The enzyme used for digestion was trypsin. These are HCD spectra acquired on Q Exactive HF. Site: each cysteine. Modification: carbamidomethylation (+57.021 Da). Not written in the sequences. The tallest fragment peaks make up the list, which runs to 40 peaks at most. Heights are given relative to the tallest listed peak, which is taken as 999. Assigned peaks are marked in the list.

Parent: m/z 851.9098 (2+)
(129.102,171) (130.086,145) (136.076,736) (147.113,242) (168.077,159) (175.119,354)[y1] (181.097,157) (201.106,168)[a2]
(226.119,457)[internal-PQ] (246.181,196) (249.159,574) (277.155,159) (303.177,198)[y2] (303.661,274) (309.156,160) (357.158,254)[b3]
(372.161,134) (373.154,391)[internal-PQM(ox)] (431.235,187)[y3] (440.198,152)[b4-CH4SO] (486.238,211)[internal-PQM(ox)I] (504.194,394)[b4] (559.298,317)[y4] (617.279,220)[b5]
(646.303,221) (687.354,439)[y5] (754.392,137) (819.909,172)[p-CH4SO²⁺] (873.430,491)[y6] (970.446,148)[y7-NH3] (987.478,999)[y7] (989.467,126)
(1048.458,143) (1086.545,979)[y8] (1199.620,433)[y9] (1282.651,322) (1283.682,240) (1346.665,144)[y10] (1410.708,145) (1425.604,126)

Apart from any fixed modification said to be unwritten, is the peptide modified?
Yes, modified as follows: oxidation on M4.

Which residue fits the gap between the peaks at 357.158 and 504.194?
The step is 147.036; methionine (M) with oxidation has residue mass 147.035 and matches it.

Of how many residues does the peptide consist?
Its length is 13 residues.

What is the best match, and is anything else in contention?
MPQM(ox)IVNWQQQQR
Reliability: 0.95

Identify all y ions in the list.
y1, y2, y3, y4, y5, y6, y7, y8, y9 and y10.

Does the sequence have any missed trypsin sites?
Zero missed sites.